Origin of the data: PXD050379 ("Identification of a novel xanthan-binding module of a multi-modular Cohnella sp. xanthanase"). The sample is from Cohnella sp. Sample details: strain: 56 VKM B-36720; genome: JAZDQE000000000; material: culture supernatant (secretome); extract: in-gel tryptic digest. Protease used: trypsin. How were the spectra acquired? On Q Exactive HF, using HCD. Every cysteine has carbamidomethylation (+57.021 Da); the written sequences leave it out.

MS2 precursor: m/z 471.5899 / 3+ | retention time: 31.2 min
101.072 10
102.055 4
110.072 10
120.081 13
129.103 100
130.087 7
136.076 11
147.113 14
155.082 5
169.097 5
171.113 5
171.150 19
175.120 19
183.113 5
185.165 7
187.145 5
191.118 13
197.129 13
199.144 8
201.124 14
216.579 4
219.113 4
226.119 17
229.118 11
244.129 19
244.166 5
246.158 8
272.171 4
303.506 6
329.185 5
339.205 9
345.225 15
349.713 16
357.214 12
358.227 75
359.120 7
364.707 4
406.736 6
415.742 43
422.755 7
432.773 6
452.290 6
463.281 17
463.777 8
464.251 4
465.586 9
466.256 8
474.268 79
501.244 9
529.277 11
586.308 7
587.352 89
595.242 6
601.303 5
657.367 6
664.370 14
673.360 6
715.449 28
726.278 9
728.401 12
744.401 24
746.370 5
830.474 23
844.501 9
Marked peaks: y1 at 175.12; y2 at 272.17; y4 at 529.28; y5 at 657.37; y5^2+ at 329.19; y6 at 728.40; y6^2+ at 364.71; y10^2+ at 586.31; a1 at 101.07; precursor-H2O^3+ at 465.59; imm. E at 102.06
Proposed peptide: QLNDTIAKEQPR (0.80)
Measured neutral mass: 1411.748 Da